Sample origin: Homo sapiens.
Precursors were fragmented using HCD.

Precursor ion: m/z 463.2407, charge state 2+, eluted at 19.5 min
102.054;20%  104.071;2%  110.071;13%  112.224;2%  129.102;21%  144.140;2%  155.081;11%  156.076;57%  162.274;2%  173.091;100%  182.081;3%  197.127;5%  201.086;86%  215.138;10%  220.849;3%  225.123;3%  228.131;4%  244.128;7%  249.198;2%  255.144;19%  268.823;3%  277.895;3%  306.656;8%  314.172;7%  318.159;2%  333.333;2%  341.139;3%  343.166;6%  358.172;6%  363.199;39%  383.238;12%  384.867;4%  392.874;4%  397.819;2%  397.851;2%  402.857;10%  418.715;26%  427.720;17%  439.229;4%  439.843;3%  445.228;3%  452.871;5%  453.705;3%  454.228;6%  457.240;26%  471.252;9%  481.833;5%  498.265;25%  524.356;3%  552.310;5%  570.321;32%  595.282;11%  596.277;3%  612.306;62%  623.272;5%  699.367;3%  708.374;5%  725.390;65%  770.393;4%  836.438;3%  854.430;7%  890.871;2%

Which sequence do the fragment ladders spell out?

The 2+ precursor ion, m/z 463.2407, has neutral mass 924.467 Da.

The y series goes from the C-terminus, and its starting value is water plus a proton (19.018):
y1 156.076: +137.058 = H
y2 255.144: +99.068 = V
y3 383.238: +128.094 = K
y4 498.265: +115.027 = D
y5 612.306: +114.041 = N
y6 725.390: +113.084 = L/I
y7 854.430: +129.040 = E
Remainder from the last y ion to MH+: 71.04 = A

We read the b series from the N-terminus, starting from a proton (1.007):
b2 201.086: +200.079 = possibly A + E
b3 314.172: +113.086 = L/I

Answer: the peptide is AELNDKVH, with calculated mass 924.466 Da. Note that the steps do not separate L from I.

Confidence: firm, 99%
Peak identities:
- 102.054: Imm-E
- 110.071: Imm-H
- 156.076: y1
- 173.091: a2
- 201.086: b2
- 228.131: int LN
- 244.128: int DK
- 255.144: y2
- 306.656: y5^2
- 314.172: b3
- 358.172: int NDK
- 363.199: y6^2
- 383.238: y3
- 418.715: y7-18^2
- 427.720: y7^2
- 454.228: precursor-18^2
- 457.240: int NDKV
- 471.252: int LNDK
- 498.265: y4
- 595.282: y5-17
- 612.306: y5
- 725.390: y6
- 854.430: y7